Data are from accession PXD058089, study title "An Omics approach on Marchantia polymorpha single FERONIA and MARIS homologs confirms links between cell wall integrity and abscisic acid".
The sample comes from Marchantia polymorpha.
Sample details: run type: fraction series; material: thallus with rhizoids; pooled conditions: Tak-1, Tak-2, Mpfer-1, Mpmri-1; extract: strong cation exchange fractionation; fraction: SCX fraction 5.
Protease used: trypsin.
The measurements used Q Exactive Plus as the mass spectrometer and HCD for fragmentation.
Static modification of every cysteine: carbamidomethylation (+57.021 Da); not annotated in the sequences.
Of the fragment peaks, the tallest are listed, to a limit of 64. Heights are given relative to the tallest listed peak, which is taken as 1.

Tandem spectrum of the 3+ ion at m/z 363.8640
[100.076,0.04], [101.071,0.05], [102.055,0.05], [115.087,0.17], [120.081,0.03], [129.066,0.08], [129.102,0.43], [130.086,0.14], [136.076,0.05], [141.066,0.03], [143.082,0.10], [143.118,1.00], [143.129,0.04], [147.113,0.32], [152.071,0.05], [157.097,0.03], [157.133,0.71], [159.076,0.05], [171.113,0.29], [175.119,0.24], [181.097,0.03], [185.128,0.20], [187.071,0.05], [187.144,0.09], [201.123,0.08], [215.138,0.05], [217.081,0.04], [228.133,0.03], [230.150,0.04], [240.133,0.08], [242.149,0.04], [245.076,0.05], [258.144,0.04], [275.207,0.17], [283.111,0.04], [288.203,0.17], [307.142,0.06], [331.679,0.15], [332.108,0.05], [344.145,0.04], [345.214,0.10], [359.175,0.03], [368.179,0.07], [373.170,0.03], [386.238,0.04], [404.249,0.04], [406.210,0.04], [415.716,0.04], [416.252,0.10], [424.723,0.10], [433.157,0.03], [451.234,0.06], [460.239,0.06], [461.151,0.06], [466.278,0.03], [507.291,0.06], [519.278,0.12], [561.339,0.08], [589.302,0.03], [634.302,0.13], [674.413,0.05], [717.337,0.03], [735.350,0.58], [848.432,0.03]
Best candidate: AVALTDDEKK, 0.99
Mods: none | Elemental formula: C46H80N12O18 | Monoisotopic mass: 1088.5714 Da | Error: -1.1 ppm | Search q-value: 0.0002
Annotated peaks: 147.11 y1, 275.21 y2, 404.25 y3, 519.28 y4, 634.30 y5, 735.35 y6, 368.18 y6++, 848.43 y7, 424.72 y7++, 460.24 y8++, 171.11 b2, 242.15 b3, 129.10 y1-H2O, 130.09 y1-NH3, 386.24 y3-H2O, 717.34 y6-H2O, 359.18 y6-H2O++, 415.72 y7-H2O++, 451.23 y8-H2O++, 143.12 a2, 157.13 internal-AL-CO, 185.13 internal-AL, 187.14 internal-LT-CO, 215.14 internal-LT, 217.08 internal-TD, 230.15 internal-EK-CO, 240.13 internal-EK-H2O, 245.08 internal-DE, 258.14 internal-EK, 332.11 internal-TDD, 373.17 internal-DEK, 461.15 internal-TDDE, 102.06 imm. E